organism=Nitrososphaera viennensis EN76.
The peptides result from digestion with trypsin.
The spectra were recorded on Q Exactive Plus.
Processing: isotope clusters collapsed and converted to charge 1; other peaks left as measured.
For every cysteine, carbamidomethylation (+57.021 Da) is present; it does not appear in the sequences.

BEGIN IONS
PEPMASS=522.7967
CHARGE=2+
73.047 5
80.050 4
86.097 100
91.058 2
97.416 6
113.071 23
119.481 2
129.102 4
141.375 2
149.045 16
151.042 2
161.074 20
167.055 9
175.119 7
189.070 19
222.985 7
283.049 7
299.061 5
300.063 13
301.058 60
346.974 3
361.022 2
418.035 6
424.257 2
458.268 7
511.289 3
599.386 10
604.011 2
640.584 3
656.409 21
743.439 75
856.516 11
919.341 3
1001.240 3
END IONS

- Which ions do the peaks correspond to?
  y1 (175.119), y5 (599.386), y6 (656.409), y7 (743.439), y8 (856.516), b2 (189.070), a2 (161.074), imm. L/I (86.097)

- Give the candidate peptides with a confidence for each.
  GMISGPITLR (0.99)